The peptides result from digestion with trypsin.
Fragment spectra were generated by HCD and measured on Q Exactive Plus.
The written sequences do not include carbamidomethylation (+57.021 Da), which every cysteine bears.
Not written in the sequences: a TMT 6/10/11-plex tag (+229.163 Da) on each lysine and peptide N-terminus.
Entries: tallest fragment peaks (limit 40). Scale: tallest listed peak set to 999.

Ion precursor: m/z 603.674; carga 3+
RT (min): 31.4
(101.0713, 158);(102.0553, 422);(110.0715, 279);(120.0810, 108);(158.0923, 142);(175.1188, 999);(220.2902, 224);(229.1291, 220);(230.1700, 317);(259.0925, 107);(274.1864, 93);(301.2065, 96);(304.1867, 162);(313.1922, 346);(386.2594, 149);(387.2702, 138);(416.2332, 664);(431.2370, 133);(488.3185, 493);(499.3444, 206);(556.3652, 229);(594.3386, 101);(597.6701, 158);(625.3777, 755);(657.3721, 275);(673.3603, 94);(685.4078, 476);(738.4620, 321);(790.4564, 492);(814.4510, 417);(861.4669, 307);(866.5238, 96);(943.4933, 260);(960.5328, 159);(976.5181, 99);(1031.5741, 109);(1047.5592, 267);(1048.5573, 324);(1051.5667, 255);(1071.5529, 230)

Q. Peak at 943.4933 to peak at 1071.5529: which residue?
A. A residue mass of 128.0586, that of glutamine (Q), matches the observed gap of 128.0596.

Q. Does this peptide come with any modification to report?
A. Modifications to report: none.

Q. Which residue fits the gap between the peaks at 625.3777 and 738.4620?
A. Difference 113.0843, in line with leucine or isoleucine (L/I) (residue mass 113.0841).

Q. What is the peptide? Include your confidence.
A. GVLGEEEQIHTIVR [99%]

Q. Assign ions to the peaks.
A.
m/z 175.12: y1+ +R
m/z 274.19: y2+ +V
m/z 387.27: y3+ +I
m/z 488.32: y4+ +T
m/z 625.38: y5+ +H
m/z 313.19: y5++
m/z 738.46: y6+ +I
m/z 866.52: y7+ +Q
m/z 386.26: b2+ +GV
m/z 499.34: b3+ +L
m/z 556.37: b4+ +G
m/z 685.41: b5+ +E
m/z 814.45: b6+ +E
m/z 943.49: b7+ +E
m/z 1071.55: b8+ +Q
m/z 158.09: y1-NH3+
m/z 304.19: y5-H2O++
m/z 597.67: prec-H2O+++
m/z 259.09: EE internal
m/z 101.07: Q immonium
m/z 102.06: E immonium
m/z 110.07: H immonium
m/z 230.17: intact tag

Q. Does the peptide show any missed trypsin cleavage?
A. Missed sites: 0.